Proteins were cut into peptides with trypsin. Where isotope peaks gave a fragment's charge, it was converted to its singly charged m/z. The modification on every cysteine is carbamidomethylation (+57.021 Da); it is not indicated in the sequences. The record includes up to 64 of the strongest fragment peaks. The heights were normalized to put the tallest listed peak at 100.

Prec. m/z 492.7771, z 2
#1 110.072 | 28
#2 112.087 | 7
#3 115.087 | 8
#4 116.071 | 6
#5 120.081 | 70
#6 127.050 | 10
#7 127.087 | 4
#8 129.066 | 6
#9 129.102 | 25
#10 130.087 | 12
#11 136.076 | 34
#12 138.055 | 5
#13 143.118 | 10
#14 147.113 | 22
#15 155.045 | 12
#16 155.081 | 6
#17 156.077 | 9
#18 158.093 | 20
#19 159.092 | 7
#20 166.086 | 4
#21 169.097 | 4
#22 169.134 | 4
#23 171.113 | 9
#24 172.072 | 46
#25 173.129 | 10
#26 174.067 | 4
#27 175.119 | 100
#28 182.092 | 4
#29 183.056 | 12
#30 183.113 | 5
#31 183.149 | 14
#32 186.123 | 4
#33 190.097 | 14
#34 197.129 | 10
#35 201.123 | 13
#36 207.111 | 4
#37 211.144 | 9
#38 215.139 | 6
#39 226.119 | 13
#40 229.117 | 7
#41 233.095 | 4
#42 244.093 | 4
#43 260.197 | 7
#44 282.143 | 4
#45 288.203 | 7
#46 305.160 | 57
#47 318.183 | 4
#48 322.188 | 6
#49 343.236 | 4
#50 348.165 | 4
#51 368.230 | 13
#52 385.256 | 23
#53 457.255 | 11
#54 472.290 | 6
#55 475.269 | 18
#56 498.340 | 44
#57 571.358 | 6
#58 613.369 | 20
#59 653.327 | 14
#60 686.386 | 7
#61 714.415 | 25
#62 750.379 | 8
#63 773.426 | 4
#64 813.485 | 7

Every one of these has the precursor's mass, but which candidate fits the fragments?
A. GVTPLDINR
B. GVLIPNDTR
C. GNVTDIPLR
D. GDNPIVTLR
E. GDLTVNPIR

C, i.e. GNVTDIPLR. For the b and y ions, the match counts are 1 for A, 1 for B, 8 for C, 2 for D and 3 for E.

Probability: 99%
Peak annotations: 175.119 -> y1 | 288.203 -> y2 | 385.256 -> y3 | 498.340 -> y4 | 613.369 -> y5 | 714.415 -> y6 | 813.485 -> y7 | 172.072 -> b2 | 158.093 -> y1-17 | 368.230 -> y3-17 | 155.045 -> b2-17 | 112.087 -> immonium R-17